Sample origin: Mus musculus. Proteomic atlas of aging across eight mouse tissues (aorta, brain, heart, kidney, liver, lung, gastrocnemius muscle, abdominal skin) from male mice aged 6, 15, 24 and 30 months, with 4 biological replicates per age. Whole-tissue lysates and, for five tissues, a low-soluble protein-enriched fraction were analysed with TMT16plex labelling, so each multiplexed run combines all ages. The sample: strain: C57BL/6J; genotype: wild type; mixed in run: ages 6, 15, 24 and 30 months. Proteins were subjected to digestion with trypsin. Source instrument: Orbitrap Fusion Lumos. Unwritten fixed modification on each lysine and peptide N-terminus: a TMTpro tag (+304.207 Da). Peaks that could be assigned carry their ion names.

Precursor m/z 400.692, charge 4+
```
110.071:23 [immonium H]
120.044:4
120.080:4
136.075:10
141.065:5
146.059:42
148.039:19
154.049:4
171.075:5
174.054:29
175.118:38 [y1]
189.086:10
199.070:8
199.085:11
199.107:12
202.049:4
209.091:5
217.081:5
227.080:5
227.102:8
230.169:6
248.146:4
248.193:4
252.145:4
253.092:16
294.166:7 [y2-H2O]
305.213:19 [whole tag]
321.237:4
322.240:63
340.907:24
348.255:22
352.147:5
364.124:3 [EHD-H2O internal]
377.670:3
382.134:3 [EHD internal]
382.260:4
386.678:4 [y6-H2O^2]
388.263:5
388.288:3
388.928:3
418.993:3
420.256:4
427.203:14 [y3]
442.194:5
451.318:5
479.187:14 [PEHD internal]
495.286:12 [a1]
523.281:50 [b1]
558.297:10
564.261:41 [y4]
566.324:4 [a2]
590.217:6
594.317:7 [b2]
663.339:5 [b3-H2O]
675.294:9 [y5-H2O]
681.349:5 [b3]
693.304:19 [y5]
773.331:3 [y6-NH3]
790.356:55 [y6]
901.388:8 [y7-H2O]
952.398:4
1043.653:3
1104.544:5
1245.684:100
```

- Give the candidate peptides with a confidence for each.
  * W[+31.9898]ASEPEHDHR: 0.90

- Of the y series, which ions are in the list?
  y1, y3, y4, y5 and y6.